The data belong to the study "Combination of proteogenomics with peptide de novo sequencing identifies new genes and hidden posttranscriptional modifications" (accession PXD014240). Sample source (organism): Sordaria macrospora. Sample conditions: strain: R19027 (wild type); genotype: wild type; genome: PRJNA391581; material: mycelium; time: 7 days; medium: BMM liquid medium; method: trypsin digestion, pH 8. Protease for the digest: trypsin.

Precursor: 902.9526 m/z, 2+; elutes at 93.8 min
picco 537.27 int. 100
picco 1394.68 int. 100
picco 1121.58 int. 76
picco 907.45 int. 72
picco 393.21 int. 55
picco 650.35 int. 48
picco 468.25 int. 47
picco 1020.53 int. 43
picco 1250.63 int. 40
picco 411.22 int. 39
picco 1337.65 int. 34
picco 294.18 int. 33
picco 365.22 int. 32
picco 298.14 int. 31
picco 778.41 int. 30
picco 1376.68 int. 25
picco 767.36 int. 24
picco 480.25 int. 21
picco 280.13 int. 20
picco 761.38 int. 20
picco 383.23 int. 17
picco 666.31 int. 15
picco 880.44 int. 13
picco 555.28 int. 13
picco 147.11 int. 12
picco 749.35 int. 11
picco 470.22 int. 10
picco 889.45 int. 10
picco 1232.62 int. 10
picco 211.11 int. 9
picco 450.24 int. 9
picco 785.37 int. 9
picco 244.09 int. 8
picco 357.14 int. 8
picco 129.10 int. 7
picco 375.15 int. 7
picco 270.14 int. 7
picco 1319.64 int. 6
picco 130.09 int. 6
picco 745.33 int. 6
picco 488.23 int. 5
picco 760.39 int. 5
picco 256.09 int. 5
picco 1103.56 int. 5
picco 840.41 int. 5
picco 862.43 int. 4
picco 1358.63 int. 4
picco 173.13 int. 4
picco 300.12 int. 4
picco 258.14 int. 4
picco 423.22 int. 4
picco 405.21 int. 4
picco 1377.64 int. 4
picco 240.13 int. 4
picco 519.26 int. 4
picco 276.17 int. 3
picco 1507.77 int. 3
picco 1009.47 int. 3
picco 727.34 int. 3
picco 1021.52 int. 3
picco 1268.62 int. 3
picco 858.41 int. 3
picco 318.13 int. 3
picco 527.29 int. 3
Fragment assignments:
y1-H2O 129.10
y1-NH3 130.09
y1 147.11
b2 211.11
internal SIG-H2O 240.13
internal GGE 244.09
internal SIG 258.14
a3 270.14
y2-H2O 276.17
b3-H2O 280.13
y2 294.18
b3 298.14
internal SET-H2O 300.12
internal SET 318.13
internal GSET 375.15
a4 383.23
b4-H2O 393.21
y3-H2O 405.21
b4 411.22
y3 423.22
b5-H2O 450.24
b5 468.25
y4 480.25
y5-H2O 519.26
a6 527.29
y5 537.27
b6 555.28
y6 650.35
b7-H2O 666.31
y7-H2O 760.39
y7-NH3 761.38
b8-H2O 767.36
y7 778.41
b8 785.37
b9-H2O 880.44
y8-H2O 889.45
y8 907.45
y9 1020.53
y10 1121.58
y11-H2O 1232.62
y11 1250.63
y12-H2O 1319.64
y12 1337.65
y13-H2O 1376.68
y13 1394.68
y14 1507.77
Possible identities:
* IN(-17.03)SIGSETLEQIGGEFK 75%